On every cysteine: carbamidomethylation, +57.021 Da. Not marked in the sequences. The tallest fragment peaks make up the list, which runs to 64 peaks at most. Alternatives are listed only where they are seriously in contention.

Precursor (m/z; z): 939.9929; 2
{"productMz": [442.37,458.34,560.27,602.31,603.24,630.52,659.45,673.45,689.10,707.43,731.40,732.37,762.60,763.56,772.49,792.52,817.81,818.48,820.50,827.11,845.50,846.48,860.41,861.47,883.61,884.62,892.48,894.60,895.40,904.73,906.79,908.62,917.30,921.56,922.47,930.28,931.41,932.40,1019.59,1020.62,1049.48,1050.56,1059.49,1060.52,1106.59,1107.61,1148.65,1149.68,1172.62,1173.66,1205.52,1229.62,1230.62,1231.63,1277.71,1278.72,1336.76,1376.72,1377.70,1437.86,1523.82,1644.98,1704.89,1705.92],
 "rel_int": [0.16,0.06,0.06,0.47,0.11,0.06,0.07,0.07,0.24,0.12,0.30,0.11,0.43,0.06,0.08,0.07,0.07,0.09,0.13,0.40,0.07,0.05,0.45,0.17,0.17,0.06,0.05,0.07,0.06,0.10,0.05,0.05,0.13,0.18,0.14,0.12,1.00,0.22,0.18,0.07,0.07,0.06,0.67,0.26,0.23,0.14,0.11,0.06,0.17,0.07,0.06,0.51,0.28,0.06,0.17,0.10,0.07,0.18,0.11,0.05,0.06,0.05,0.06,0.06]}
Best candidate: ILEFFGLKAEECPAVR
How sure: very strong, 99%
Elemental formula: C86H135N21O24S | Theoretical neutral mass: 1877.9710 Da | Precursor mass error: +0.2 ppm | Explained intensity: 75% | Measured neutral mass: 1877.971 Da | Residues whose order the peaks leave open: P13-V15
Explained peaks: y4 442.37, y5 602.31, y6 731.40, y7 860.41, y8 931.41, y9 1059.49, y10 1172.62, y11 1229.62, y12 1376.72, y12++ 689.10, y13 1523.82, y13++ 762.60, y14++ 827.11, y15++ 883.61, b6 707.43, b7 820.50, b9 1019.59, b10 1148.65, b11 1277.71, b12 1437.86, b15 1704.89, a7 792.52, y5 isotope 603.24, y6 isotope 732.37, y7 isotope 861.47, y8 isotope 932.40, b9 isotope 1020.62, y9 isotope 1060.52, b10 isotope 1149.68, y10 isotope 1173.66, y11 isotope 1230.62, b11 isotope 1278.72, y12 isotope 1377.70, b15 isotope 1705.92

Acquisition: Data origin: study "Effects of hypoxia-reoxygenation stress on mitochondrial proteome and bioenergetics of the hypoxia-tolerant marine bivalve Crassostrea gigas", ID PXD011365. Taxonomy: Magallana gigas. Recorded for this sample: material: gill mitochondria; extract: phosphoprotein-enriched mitochondrial proteins. Proteins were subjected to digestion with trypsin. Fragments were measured at unit resolution, so match them within 0.5 m/z.